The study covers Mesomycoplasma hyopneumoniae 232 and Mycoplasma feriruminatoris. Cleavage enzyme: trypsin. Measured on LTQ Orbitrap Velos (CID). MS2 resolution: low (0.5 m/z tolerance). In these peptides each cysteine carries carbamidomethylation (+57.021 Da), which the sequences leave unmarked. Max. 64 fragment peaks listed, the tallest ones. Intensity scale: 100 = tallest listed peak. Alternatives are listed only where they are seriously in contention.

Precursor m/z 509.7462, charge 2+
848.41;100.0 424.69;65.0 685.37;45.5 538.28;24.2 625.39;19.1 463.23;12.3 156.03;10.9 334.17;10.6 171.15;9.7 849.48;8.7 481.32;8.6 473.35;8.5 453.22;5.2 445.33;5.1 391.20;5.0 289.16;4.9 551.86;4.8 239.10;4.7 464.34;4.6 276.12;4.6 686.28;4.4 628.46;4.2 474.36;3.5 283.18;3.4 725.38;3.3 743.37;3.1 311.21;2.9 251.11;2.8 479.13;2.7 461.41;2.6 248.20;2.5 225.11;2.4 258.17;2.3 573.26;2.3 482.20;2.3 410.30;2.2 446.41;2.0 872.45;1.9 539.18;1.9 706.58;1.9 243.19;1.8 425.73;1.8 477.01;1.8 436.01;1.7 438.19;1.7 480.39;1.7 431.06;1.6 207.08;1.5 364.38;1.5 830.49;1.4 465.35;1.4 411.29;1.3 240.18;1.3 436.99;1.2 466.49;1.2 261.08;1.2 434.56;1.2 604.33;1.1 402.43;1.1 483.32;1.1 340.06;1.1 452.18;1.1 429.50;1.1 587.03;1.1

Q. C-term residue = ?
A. Lysine, i.e. K.

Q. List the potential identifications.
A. GIYFFDEK (99%)

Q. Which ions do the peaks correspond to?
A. y6 848.41, y6^2 424.69, y5 685.37, y4 538.28, b4-H2O 463.23, b3 334.17, b2 171.15, y6 isotope 849.48, b4 or y7^2 481.32, y3 391.20, b4-H2O isotope 464.34, y2 276.12, y5 isotope 686.28, b5 628.46, b6-H2O 725.38, b6 743.37, y2-H2O 258.17, y4 isotope 539.18

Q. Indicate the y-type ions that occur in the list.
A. y2, y3, y4, y5 and y6.